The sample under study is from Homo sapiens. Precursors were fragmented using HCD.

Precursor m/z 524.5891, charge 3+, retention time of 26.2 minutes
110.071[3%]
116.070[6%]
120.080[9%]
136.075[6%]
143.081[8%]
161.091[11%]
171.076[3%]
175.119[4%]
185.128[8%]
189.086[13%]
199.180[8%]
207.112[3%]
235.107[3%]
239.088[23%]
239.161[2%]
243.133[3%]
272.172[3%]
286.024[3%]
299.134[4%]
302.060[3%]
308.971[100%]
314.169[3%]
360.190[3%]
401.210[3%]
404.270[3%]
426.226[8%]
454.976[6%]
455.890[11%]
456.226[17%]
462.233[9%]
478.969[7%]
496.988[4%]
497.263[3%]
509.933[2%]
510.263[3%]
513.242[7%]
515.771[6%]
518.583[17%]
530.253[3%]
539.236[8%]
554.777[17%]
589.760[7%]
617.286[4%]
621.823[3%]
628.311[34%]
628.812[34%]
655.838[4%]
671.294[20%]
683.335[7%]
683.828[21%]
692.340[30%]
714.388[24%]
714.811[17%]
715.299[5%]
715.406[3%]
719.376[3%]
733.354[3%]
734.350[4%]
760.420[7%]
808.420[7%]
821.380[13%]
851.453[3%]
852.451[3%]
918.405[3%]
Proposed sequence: STQFDAAHPTNVQR
Match confidence: 99%
Alternative assignments: n/a
Modified residues: none
Elemental formula: C66H102N22O23
Calculated monoisotopic mass: 1570.7488 Da
Precursor mass error: -2.1 ppm
Protein match: Catenin beta-1 (CTNNB1, P35222)
Position in protein: 111-124
Neutral mass: 1570.745 Da
Fragment assignments:
110.07: imm(H)
120.08: imm(F)
161.09: a2
171.08: b2-H2O
175.12: y1
189.09: b2
299.13: b3-H2O
426.23: y7++
497.26: y9++
518.58: precursor-H2O+++
554.78: y10++
628.31: y11++
628.81: y11++ M+1
683.34: y12-H2O++
683.83: y12-NH3++
692.34: y12++
714.39: y6
734.35: y13-NH3++
851.45: y7
852.45: y7 M+1